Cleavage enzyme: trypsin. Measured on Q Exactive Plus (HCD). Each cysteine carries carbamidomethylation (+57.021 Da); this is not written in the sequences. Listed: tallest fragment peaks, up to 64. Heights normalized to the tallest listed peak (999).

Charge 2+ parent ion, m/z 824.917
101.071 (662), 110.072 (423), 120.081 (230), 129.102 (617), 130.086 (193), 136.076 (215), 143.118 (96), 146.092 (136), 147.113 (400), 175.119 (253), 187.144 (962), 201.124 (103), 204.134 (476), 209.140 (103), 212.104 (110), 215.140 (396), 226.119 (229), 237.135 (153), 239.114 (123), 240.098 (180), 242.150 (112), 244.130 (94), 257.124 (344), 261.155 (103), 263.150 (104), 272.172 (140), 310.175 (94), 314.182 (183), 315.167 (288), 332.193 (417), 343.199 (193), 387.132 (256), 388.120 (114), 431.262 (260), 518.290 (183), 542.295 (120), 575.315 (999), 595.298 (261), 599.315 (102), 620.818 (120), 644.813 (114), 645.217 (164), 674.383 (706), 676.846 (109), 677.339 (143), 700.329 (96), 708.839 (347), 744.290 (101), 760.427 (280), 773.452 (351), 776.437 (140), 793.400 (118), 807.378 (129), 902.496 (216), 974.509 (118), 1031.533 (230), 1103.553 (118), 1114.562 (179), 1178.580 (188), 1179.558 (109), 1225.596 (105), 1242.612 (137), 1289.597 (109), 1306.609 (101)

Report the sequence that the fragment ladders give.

The precursor ion at m/z 824.917 carries charge 2+, so its neutral mass is 1647.819 Da.

y series (read from the C-terminus; start 19.018, water plus a proton):
y1 147.113: +128.095 = K
y2 204.134: +57.021 = G
y3 332.193: +128.059 = Q
y4 431.262: +99.069 = V
y5 518.290: +87.028 = S
y6 575.315: +57.025 = G
y7 674.383: +99.068 = V
y8 773.452: +99.069 = V
y9 902.496: +129.044 = E
y10 1031.533: +129.037 = E
y11 1178.580: +147.047 = M(+15.99)
Between the last y ion and the whole peptide (MH+): 470.25 = a stretch of undetermined residues

With a proton (1.007) as the starting point, the b ladder from the N-terminus reads:
b2 215.140: +214.133 = a gap that could be L/I + T
b3 343.199: +128.059 = Q

The complement of y 1178.580 lies 128.06 from b 343.199: Q

Together the steps give {214.133}QQM[+15.9949]EEVVGSVQGK, with each open stretch written as its mass.

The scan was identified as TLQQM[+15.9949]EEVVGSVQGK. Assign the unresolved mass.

Gap 214.133 -> TL (214.132)
Whole peptide: calculated 1647.814 Da, measured 1647.819.

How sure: 99%
Peak annotations: 101.071: Q immonium | 129.102: y1-H2O | 130.086: y1-NH3 | 147.113: y1 | 187.144: a2 | 204.134: y2 | 215.140: b2 | 226.119: internal VGS-H2O | 242.150: internal LQ | 244.130: internal VGS | 257.124: internal QQ | 314.182: y3-H2O | 315.167: y3-NH3 | 332.193: y3 | 343.199: b3 | 431.262: y4 | 518.290: y5 | 575.315: y6 | 644.813: y12-H2O++ | 674.383: y7 | 708.839: y13-H2O++ | 773.452: y8 | 902.496: y9 | 1031.533: y10 | 1178.580: y11 | 1289.597: y12-NH3